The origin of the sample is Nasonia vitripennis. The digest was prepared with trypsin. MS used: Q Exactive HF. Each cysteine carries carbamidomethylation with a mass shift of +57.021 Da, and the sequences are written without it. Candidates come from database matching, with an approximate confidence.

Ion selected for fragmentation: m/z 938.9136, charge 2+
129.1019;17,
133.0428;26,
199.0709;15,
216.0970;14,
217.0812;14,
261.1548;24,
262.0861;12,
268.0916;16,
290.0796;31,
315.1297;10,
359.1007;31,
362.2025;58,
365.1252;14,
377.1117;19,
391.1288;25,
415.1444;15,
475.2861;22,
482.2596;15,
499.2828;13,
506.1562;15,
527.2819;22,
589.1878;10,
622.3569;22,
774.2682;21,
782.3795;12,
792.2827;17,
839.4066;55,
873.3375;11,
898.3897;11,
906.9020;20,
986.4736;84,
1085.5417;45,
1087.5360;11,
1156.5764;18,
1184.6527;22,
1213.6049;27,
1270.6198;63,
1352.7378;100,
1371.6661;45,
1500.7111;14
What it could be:
1. DTCETGGAVFGCFITNK | almost certain
Chemical formula: C79H121N21O28S2
Precursor error: -0.3 ppm
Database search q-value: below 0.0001
Protein match: Putative odorant binding protein 26 (OBP26, G8B1N1)
Residues: 114-130
Taxon: Nasonia vitripennis
Precursor neutral mass: 1875.813 Da
Identified fragments:
129.1019;17 "y1-H2O",
133.0428;26 "imm(C(cam))",
199.0709;15 "b2-H2O",
216.0970;14 "int TN",
217.0812;14 "b2",
261.1548;24 "y2",
262.0861;12 "int TC",
268.0916;16 "?",
290.0796;31 "int CE",
315.1297;10 "?",
359.1007;31 "b3-H2O",
362.2025;58 "y3",
365.1252;14 "int FGC",
377.1117;19 "b3",
391.1288;25 "int TCE",
415.1444;15 "?",
475.2861;22 "y4",
482.2596;15 "?",
499.2828;13 "?",
506.1562;15 "b4",
527.2819;22 "?",
589.1878;10 "b5-H2O",
622.3569;22 "y5",
774.2682;21 "b8-H2O",
782.3795;12 "y6",
792.2827;17 "b8",
839.4066;55 "y7",
873.3375;11 "b9-H2O",
898.3897;11 "?",
906.9020;20 "?",
986.4736;84 "y8",
1085.5417;45 "y9",
1087.5360;11 "?",
1156.5764;18 "y10",
1184.6527;22 "?",
1213.6049;27 "y11",
1270.6198;63 "y12",
1352.7378;100 "?",
1371.6661;45 "y13",
1500.7111;14 "y14"